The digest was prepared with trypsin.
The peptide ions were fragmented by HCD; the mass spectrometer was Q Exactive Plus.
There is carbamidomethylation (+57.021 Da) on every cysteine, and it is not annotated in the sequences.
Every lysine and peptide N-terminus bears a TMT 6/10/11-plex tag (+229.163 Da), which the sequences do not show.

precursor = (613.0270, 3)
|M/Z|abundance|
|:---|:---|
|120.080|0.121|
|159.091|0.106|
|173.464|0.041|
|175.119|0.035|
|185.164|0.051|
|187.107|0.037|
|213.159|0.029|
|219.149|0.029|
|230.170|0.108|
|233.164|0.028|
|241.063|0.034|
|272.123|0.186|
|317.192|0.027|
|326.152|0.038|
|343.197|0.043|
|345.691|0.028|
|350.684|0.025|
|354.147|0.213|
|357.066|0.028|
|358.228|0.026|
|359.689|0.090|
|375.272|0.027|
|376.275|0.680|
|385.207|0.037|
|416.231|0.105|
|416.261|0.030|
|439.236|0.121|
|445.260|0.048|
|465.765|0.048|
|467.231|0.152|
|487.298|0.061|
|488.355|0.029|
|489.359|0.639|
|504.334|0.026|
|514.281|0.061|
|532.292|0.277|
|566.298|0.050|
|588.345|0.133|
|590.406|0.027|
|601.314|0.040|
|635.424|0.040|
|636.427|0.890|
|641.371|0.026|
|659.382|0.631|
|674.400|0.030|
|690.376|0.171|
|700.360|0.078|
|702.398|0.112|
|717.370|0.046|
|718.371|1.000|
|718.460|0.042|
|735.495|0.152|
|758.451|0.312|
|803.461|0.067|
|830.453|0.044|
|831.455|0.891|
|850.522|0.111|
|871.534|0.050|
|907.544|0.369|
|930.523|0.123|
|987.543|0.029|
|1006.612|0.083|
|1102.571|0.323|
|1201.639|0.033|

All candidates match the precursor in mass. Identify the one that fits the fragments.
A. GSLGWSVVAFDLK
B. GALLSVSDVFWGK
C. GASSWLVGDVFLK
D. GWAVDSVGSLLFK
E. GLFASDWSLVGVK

C
b and y ions matched to peaks: 2 for A, 2 for B, 16 for C, 3 for D and 1 for E.

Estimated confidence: 99%
What each peak is:
ion	m/z
y1	376.28
y2	489.36
y3	636.43
y4	735.50
y5	850.52
y6	907.54
y7	1006.61
b2	358.23
b3	445.26
b4	532.29
b5	718.37
b6	831.46
b7	930.52
b8	987.54
b9	1102.57
b10	1201.64
b4-H2O	514.28
b5-H2O	700.36
a5	690.38
a6	803.46
internal LV-CO	185.16
internal LV	213.16
internal VGD	272.12
internal LVGD	385.21
Imm-F	120.08
Imm-W	159.09
tag ion	230.17